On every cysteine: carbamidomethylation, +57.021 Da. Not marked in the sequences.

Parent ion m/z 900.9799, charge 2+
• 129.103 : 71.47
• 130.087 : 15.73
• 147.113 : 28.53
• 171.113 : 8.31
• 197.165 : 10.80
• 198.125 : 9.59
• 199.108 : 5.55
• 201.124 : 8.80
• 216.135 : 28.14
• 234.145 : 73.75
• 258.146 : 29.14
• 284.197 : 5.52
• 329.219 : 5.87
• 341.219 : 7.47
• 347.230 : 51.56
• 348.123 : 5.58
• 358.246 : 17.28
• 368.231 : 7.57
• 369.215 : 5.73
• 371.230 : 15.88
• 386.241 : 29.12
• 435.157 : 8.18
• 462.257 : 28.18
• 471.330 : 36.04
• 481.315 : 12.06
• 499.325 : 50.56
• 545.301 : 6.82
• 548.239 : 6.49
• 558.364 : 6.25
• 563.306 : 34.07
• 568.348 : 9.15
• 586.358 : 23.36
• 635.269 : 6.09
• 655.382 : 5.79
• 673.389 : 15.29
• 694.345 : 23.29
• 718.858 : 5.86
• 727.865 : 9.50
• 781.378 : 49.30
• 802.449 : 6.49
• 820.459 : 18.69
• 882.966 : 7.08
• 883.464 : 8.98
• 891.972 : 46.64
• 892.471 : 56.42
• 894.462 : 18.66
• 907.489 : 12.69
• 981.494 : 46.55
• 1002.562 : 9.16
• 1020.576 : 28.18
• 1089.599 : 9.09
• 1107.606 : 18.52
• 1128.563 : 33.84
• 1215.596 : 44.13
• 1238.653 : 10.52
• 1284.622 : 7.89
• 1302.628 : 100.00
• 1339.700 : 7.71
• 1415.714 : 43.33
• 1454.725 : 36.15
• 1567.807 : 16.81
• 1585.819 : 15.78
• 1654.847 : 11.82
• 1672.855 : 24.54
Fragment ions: y1 (147.113), y2 (234.145), y3 (347.230), y4 (462.257), y5 (563.306), y6 (694.345), y7 (781.378), y8 (894.462), y9 (981.494), y10 (1128.563), y11 (1215.596), y12 (1302.628), y13 (1415.714), y15 (1585.819), y16 (1672.855), b2 (216.135), b4 (386.241), b5 (499.325), b6 (586.358), b7 (673.389), b8 (820.459), b9 (907.489), b10 (1020.576), b11 (1107.606), b12 (1238.653), b13 (1339.700), b14 (1454.725), b14++ (727.865), b15 (1567.807), b16 (1654.847), y1-H2O (129.103), y1-NH3 (130.087), y3-H2O (329.219), y12-H2O (1284.622), b2-H2O (198.125), b2-NH3 (199.108), b4-H2O (368.231), b4-NH3 (369.215), b5-H2O (481.315), b6-H2O (568.348), b7-H2O (655.382), b8-H2O (802.449), b10-H2O (1002.562), b11-H2O (1089.599), b14-H2O++ (718.858), a4 (358.246), a5 (471.330), a6 (558.364), precursor-H2O++ (891.972), precursor-NH3++ (892.471), internal GL (171.113), internal LS (201.124), internal SGL (258.146), internal GLL (284.197), internal MTD (348.123), internal SGLL (371.230), internal SMTD (435.157)
Interpretation: KSGLLSSFSLSMTDLSK, almost certain
PTMs: none | Chemical formula: C78H133N19O27S | Monoisotopic mass: 1799.9339 Da | Mass error: +6.3 ppm | Explained intensity: 96% | Taxon: Homo sapiens | Observed mass: 1799.945 Da

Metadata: This one is from Homo sapiens. enzyme=trypsin. Method used for fragmentation: HCD.